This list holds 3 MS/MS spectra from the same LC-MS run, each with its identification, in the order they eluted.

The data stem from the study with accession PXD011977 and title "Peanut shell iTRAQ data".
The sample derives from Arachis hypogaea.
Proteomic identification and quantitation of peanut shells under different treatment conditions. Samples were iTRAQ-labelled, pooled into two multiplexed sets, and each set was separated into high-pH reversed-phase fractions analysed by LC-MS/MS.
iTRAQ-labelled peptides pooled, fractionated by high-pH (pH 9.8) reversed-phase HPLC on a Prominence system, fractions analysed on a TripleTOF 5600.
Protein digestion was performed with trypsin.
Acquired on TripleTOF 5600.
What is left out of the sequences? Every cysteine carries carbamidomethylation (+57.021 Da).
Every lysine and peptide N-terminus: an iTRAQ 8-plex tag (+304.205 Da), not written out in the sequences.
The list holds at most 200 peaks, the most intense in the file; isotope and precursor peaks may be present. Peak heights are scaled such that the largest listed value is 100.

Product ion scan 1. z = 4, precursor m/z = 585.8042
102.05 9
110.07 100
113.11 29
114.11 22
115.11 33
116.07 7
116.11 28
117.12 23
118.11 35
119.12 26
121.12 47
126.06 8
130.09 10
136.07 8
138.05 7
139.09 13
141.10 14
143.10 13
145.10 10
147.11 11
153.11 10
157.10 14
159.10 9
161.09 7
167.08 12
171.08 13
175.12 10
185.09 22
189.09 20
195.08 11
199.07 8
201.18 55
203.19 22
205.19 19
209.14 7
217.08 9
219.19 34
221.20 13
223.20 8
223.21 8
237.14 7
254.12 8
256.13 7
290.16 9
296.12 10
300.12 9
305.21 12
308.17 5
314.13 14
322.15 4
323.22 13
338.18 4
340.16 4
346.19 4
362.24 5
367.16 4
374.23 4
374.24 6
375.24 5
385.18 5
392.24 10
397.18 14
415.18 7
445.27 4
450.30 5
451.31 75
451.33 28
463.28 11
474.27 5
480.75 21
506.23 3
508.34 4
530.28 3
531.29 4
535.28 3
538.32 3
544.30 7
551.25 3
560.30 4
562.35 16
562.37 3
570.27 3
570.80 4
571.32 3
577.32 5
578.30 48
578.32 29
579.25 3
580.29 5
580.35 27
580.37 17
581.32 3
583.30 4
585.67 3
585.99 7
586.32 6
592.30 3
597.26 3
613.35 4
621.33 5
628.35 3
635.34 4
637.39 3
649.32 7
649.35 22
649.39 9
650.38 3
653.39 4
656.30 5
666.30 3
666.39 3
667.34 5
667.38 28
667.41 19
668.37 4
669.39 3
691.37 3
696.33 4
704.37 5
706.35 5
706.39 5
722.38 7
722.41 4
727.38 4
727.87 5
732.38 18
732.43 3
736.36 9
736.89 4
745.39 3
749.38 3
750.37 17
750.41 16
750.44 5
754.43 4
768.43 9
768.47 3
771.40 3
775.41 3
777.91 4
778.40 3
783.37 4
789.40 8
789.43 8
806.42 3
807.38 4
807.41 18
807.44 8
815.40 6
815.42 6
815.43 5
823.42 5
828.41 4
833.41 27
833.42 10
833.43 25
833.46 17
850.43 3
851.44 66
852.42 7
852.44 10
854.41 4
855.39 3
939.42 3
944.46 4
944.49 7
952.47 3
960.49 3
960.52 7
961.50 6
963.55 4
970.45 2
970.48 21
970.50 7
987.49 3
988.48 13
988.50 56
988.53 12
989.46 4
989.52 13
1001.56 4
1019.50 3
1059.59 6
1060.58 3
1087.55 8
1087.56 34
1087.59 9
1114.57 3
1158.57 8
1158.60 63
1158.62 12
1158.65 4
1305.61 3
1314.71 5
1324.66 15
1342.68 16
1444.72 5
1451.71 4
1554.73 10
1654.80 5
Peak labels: 451.31: y1, 580.35: y2, 667.38: y3, 768.43: y4, 745.39: y11++, 392.24: b1, 463.28: b2, 578.30: b3, 649.35: b4, 750.41: b5, 851.44: b6, 988.50: b7, 1087.56: b8, 1158.60: b9, 1342.68: b11, 736.36: b12++, 562.35: y2-H2O, 649.39: y3-H2O, 583.30: y8-NH3++, 445.27: b2-H2O, 560.30: b3-H2O, 732.38: b5-H2O, 833.43: b6-H2O, 970.50: b7-H2O, 535.28: b8-H2O++, 570.80: b9-H2O++, 1324.66: b11-H2O, 1554.73: b13-H2O, 828.41: b14-H2O++, 161.09: TS-CO internal, 167.08: PS-H2O internal, 185.09: PS internal, 189.09: TS internal, 199.07: SE-H2O internal, 217.08: SE internal, 237.14: HV internal, 314.13: PSE internal, 340.16: TTH internal, 415.18: PSET internal, 102.05: E immonium, 110.07: H immonium, 305.21: tag ion, 113.11: reporter, 114.11: reporter, 115.11: reporter, 116.11: reporter, 117.12: reporter, 118.11: reporter, 119.12: reporter, 121.12: reporter, 650.38: y3-H2O isotope, 852.44: b6 isotope
Top hit: SADATTHVAPSETTSEK (very high, 99%)
Error: -8.1 ppm

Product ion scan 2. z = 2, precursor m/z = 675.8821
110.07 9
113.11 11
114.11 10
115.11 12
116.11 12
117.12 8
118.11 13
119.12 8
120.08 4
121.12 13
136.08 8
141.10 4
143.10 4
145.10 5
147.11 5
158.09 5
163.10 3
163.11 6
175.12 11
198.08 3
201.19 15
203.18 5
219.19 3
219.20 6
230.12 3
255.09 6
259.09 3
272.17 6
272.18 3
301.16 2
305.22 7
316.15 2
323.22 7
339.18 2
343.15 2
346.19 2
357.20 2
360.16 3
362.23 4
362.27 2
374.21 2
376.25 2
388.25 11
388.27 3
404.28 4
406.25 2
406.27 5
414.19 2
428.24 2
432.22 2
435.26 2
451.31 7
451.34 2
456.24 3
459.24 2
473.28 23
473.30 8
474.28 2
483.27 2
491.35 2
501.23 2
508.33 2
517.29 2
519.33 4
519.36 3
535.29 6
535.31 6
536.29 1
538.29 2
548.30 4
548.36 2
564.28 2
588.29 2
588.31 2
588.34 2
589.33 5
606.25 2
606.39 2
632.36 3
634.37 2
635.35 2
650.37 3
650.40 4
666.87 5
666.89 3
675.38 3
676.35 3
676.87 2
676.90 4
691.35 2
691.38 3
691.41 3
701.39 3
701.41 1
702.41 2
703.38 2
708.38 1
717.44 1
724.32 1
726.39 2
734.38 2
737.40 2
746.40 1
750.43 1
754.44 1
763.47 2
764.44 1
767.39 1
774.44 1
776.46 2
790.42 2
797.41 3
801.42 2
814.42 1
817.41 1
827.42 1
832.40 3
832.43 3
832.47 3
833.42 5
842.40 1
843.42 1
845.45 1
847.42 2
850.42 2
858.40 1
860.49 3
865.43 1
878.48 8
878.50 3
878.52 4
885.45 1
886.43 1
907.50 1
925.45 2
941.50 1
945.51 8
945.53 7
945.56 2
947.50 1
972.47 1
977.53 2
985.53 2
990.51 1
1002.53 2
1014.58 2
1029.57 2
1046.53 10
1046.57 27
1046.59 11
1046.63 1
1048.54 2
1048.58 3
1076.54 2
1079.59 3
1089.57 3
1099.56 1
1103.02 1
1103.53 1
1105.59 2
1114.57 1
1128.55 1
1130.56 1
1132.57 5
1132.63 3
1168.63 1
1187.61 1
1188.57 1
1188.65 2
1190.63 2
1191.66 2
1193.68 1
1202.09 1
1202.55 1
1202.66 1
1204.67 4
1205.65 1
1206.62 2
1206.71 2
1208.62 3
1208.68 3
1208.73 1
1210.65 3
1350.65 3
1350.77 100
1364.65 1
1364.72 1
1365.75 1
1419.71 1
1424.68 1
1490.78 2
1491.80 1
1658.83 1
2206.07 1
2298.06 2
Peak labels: 175.12: y1, 374.21: y3, 473.28: y4, 588.31: y5, 701.39: y6, 832.43: y7, 945.53: y8, 406.27: b1, 519.33: b2, 650.40: b3, 763.47: b4, 878.50: b5, 158.09: y1-NH3, 814.42: y7-H2O, 860.49: b5-H2O, 491.35: a2, 666.89: precursor-H2O++, 1350.77: precursor, 113.11: reporter, 114.11: reporter, 115.11: reporter, 116.11: reporter, 117.12: reporter, 118.11: reporter, 119.12: reporter, 474.28: y4 isotope
Top hit: TLMIDVQAR (high, 90%)
Error: -10.9 ppm

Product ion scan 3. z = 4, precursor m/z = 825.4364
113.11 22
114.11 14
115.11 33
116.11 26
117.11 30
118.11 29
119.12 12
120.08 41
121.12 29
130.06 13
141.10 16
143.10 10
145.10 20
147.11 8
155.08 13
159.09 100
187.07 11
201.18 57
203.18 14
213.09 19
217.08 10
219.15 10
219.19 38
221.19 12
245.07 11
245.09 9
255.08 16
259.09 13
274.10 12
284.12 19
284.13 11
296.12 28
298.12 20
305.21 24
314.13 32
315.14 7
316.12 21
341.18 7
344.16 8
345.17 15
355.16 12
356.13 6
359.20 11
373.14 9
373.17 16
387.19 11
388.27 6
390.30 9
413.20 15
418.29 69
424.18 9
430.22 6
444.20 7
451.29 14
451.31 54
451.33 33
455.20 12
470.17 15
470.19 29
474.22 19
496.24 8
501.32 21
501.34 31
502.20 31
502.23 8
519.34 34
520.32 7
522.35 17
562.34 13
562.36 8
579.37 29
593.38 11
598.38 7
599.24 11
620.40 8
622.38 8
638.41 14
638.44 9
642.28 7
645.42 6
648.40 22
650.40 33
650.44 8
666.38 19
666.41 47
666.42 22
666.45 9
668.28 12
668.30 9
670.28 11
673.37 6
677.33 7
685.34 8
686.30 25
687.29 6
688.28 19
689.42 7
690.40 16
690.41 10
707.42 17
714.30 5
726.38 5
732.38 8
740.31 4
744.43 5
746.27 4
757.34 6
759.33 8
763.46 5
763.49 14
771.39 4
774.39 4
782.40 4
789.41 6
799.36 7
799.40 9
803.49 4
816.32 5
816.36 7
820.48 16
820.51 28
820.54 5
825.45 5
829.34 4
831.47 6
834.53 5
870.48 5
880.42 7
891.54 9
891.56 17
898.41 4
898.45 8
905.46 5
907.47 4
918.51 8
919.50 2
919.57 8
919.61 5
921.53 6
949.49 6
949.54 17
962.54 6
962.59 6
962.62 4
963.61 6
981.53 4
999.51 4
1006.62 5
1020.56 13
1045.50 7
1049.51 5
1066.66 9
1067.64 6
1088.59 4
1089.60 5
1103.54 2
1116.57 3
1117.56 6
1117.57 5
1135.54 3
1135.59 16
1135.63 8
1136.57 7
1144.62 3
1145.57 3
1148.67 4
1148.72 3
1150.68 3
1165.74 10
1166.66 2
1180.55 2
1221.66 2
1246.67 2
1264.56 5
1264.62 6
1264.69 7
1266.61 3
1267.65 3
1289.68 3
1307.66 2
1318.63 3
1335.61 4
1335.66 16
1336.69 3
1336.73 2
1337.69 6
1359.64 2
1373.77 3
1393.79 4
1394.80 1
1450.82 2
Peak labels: 451.31: y1, 579.37: y2, 707.42: y3, 820.51: y4, 919.57: y5, 1066.66: y6, 418.29: b1, 519.34: b2, 666.41: b3, 763.46: b4, 820.48: b5, 949.54: b6, 1020.56: b7, 1135.59: b8, 1264.62: b9, 1335.66: b10, 562.34: y2-NH3, 689.42: y3-H2O, 690.41: y3-NH3, 803.49: y4-NH3, 501.34: b2-H2O, 648.40: b3-H2O, 1117.57: b8-H2O, 390.30: a1, 638.41: a3, 921.53: a6, 1307.66: a10, 274.10: TGD internal, 284.12: PGE internal, 296.12: PDT-H2O internal, 314.13: PDT internal, 355.16: PGEA internal, 373.17: VTGD internal, 387.19: TGDI internal, 113.11: reporter, 114.11: reporter, 115.11: reporter, 116.11: reporter, 117.11: reporter, 118.11: reporter, 119.12: reporter, 121.12: reporter
Top hit: ITFPGEADEAPDTVTGDIVFVLQQK (very high, 99%)
Error: -13.0 ppm